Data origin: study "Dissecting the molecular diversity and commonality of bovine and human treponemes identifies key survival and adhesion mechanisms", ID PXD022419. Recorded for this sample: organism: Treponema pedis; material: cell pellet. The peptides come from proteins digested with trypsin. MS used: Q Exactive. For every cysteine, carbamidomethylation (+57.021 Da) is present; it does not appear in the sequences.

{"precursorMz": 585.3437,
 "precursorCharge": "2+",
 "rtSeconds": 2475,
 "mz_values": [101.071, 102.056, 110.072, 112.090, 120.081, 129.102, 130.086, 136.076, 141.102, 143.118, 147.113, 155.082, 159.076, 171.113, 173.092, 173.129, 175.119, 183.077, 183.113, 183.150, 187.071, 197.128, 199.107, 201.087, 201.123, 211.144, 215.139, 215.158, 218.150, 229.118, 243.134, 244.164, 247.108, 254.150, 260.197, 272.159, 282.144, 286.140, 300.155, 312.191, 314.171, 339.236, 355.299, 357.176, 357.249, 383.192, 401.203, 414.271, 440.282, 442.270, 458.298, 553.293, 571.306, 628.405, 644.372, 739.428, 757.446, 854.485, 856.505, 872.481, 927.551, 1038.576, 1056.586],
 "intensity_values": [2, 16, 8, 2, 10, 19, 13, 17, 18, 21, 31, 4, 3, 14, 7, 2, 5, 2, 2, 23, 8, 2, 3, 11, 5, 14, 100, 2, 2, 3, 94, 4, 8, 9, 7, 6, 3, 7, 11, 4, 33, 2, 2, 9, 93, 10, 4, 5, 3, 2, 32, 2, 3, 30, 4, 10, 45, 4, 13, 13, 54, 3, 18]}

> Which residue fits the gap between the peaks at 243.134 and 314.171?
Gap: 71.037 | Match: alanine (A) | Residue mass: 71.037

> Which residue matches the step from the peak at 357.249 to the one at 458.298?
Difference 101.049, in line with threonine (T) (residue mass 101.048).

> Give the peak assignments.
y1 +K: 147.113
y2 +I: 260.197
y3 +P: 357.249
y4 +T: 458.298
y6 +GI: 628.405
y7 +E: 757.446
y8 +V: 856.505
y9 +A: 927.551
y10 +E: 1056.586
b2 +IE: 243.134
b3 +A: 314.171
y1-H2O: 129.102
y1-NH3: 130.086
y4-H2O: 440.282
y7-H2O: 739.428
y10-H2O: 1038.576
a2: 215.139
internal AV-CO: 143.118
internal EG-CO: 159.076
internal AV: 171.113
internal EA-CO: 173.092
internal EA-H2O: 183.077
internal PI-CO: 183.150
internal EG: 187.071
internal TP: 199.107
internal EA: 201.087
internal VE-CO: 201.123
internal PI: 211.144
internal VE: 229.118
internal GIT-H2O: 254.150
internal GIT: 272.159
internal EAV-H2O: 282.144
internal VEG: 286.140
internal EAV: 300.155
internal ITP: 312.191
internal AVEG: 357.176
internal EGIT: 401.203
imm(E): 102.056

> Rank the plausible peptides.
1. IEAVEGITPIK (confidence 99%)

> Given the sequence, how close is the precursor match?
The m/z should be 585.3424 in theory, so the error is +2.1 ppm.